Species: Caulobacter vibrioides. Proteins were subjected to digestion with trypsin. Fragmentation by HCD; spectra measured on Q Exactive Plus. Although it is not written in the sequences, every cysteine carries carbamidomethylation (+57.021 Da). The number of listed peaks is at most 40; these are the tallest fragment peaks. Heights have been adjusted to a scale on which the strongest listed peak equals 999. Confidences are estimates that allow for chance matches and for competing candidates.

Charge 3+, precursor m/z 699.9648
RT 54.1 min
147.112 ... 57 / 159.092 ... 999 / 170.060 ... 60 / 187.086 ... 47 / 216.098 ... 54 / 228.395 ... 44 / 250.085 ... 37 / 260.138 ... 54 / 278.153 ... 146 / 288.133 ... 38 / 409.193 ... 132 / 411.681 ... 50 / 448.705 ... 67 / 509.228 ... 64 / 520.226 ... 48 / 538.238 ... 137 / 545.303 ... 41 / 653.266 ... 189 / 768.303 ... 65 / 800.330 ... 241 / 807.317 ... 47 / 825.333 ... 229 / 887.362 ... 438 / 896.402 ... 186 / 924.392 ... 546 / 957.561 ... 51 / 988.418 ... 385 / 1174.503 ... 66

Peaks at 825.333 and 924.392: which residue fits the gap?
They sit 99.059 apart, and that matches valine (V) (residue mass 99.068).

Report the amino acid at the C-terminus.
K (lysine).

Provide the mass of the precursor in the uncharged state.
The expression (m/z − 1.00728) × 3 evaluates to 2096.873 Da.

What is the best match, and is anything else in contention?
GQWHGSDGVWTSFDEMMK
Chance of being right: 99%

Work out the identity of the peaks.
159.092 -> immonium W; 924.392 -> b9; 887.362 -> y7; 988.418 -> y8; 800.330 -> y6; 825.333 -> b8; 896.402 -> a9; 278.153 -> y2; 538.238 -> y4; 409.193 -> y3; 1174.503 -> y9; 768.303 -> b7; 509.228 -> b4; 147.112 -> y1; 260.138 -> int(WT-CO); 520.226 -> y4-H2O; 807.317 -> b8-H2O; 288.133 -> int(WT)

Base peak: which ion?
Assignment for m/z 159.092: immonium W, i.e. the immonium ion of tryptophan.

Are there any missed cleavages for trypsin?
None were missed.